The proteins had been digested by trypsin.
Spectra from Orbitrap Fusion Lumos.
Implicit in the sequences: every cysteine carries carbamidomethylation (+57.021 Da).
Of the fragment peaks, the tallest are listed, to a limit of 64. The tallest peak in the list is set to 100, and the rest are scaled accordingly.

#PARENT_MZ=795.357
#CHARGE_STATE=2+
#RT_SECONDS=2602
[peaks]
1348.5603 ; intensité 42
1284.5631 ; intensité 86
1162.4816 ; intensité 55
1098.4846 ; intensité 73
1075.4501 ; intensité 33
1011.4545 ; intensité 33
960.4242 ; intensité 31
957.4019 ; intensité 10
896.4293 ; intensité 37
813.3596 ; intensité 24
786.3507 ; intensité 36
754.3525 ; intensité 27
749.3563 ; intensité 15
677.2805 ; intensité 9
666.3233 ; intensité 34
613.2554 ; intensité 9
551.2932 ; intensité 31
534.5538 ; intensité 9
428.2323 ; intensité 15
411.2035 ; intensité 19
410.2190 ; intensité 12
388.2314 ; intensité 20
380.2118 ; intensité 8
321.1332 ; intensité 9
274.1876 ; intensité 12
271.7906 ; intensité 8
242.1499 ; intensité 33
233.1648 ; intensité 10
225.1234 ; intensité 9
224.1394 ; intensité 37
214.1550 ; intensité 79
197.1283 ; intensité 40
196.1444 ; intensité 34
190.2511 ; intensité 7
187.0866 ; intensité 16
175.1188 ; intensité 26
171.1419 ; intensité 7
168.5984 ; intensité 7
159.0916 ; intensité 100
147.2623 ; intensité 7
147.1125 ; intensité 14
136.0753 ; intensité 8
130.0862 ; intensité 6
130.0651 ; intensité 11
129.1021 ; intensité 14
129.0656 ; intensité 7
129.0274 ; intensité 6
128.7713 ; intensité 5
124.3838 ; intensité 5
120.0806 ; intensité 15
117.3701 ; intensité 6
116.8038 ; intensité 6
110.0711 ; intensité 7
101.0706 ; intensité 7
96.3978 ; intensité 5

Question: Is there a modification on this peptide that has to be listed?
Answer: The answer is yes: oxidation on M7.

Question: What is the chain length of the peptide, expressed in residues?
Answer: The peptide is 12 residues long.

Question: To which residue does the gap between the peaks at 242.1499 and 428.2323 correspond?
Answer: Here the gap is 186.0824, a match for tryptophan (W) with its residue mass of 186.0793.

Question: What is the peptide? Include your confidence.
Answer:
- QLWSDFM[+15.9949]DYNVR (firm, 99%)

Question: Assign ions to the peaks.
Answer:
  159.0916 W immonium
  1284.5631 y10-CH4SO
  214.1550 a2
  1098.4846 y9-CH4SO
  1162.4816 y9
  1348.5603 y10
  896.4293 y7-CH4SO
  224.1394 b2-H2O
  786.3507 prec-H2O²⁺
  666.3233 y5
  1011.4545 y8-CH4SO
  242.1499 b2
  1075.4501 y8
  551.2932 y4
  960.4242 y7
  175.1188 y1
  813.3596 y6
  388.2314 y3
  411.2035 b3-NH3
  428.2323 b3
  120.0806 F immonium
  749.3563 y6-CH4SO
  274.1876 y2
  410.2190 b3-H2O
  225.1234 b2-NH3
  613.2554 b5-NH3
  136.0753 Y immonium
  101.0706 a1

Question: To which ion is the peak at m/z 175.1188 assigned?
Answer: Assignment for m/z 175.1188: y1, i.e. the last residue (R), charge 1+.

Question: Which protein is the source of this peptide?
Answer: Cytochrome C biogenesis protein (CTM58_09490, A0A2M8TWF1), residues 82 to 93; number of other genes with the same peptide: 13.

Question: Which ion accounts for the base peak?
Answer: The peak at m/z 159.0916 belongs to W immonium, i.e. the immonium ion of tryptophan.